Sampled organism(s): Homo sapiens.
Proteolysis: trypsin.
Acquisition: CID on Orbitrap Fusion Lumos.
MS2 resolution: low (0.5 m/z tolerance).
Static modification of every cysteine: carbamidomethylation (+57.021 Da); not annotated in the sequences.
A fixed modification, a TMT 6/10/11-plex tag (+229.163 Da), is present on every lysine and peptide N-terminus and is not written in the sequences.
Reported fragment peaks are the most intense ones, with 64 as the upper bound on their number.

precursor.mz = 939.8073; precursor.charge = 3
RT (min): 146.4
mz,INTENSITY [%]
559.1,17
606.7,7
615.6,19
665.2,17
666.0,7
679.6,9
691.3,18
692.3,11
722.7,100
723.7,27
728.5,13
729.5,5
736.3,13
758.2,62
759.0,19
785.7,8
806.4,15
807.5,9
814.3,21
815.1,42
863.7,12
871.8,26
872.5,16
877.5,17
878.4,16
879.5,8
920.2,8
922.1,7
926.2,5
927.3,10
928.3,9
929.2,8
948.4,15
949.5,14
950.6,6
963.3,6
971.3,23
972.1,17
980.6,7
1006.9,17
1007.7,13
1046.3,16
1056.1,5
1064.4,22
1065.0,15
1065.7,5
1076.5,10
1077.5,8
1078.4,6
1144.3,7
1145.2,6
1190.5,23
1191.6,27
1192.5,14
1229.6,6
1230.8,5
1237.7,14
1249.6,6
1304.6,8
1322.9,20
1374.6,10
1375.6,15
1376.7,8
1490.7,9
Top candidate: ERESLNASIVDAINQAADCWGIR [very strong]
Modified residues: only the fixed ones
Chemical formula: C116[13C]4H194N35[15N]O40S
Matched intensity: 42%
Cleavages seen: 10 of 22
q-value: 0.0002
Stretches of unproven order: E1-I9, V10-D11, W20-R23
Interpreted peaks:
  722.7 b11++
  758.2 b12++
  871.8 b14++
  1190.5 y10+
  971.3 b16++
  1064.4 b18++
  615.6 b9++
  691.3 y5+
  877.5 y7+
  1006.9 b17++
  948.4 y8+
  806.4 y6+
  1374.6 y12+
  1076.5 y9+
  807.5 y6+ 13C
  1144.3 b19++
  1229.6 b9+
  1230.8 b9+ 13C